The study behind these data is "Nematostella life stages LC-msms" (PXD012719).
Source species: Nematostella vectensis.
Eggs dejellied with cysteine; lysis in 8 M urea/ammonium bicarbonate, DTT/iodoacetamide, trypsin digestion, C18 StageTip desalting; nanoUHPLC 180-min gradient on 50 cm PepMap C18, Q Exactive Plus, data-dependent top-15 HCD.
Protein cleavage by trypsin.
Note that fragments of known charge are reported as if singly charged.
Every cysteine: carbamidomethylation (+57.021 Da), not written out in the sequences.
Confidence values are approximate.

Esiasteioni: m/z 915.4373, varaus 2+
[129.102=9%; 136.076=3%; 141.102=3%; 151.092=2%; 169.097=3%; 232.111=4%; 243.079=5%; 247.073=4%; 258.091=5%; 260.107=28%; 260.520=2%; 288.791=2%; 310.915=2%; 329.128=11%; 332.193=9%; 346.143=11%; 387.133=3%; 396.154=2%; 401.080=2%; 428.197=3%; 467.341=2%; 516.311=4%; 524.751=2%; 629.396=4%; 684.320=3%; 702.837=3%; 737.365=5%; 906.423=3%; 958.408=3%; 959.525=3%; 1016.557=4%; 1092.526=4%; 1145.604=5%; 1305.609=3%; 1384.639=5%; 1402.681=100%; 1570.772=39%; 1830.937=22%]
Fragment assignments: 332.193 y3 +NAK, 516.311 y5 +AI, 629.396 y6 +L, 1016.557 y10, 1145.604 y11 +E, 1402.681 y13 +PC, 737.365 y14^2 +A, 1570.772 y15 +P, 260.107 b2 +VC, 428.197 b4 +PA, 129.102 y1-H2O, 232.111 a2, 141.102 PA-CO internal, 169.097 PA internal, 258.091 CP internal, 329.128 CPA internal, 387.133 PCE internal
Peptide candidates:
* VCPAPCEGACVLAINAK (prob. 99%)
Calculated monoisotopic mass: 1828.8634 Da | Share of listed intensity explained: 72% | Bond coverage: 8 of 16 | Taxon: Nematostella vectensis | Precursor neutral mass: 1828.860 Da | Residues the ladder does not order: V1-C2, P5-C6, G8-V11, A13-I14, N15-K17